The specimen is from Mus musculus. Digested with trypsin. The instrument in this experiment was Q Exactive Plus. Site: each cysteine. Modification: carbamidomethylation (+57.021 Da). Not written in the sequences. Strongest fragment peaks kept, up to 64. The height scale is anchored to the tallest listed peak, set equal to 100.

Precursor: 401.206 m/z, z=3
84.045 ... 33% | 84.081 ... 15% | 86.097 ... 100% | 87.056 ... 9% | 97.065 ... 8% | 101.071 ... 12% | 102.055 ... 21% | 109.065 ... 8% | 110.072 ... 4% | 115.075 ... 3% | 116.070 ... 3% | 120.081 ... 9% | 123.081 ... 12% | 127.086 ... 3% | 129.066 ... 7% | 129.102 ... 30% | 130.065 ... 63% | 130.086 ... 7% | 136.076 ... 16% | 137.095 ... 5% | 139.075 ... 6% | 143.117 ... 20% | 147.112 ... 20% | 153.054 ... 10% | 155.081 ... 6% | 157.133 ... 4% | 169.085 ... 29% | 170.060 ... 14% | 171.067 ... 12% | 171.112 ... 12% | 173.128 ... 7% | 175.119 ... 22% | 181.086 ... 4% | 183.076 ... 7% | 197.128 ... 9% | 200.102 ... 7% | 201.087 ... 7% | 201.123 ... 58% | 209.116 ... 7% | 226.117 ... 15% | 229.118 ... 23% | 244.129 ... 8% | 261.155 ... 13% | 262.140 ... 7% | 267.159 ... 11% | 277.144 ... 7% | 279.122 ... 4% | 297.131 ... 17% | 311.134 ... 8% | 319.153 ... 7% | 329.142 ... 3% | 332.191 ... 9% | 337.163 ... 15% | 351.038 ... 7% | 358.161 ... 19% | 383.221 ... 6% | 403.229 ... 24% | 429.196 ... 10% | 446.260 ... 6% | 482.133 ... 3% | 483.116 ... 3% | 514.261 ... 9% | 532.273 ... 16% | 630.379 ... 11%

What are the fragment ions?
{"147.112": "y1", "261.155": "y2", "332.191": "y3", "403.229": "y4", "532.273": "y5", "229.118": "b2", "358.161": "b3", "429.196": "b4", "129.102": "y1-H2O", "130.086": "y1-NH3", "244.129": "y2-NH3", "514.261": "y5-H2O", "201.123": "a2", "311.134": "int(EAQ-H2O)", "329.142": "int(EAQ)", "84.045": "imm. E-H2O", "84.081": "imm. K-NH3", "86.097": "imm. L/I", "87.056": "imm. N", "101.071": "imm. Q", "102.055": "imm. E"}

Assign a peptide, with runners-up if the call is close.
DLEAQIEAANK [99%]

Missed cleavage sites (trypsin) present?
Zero.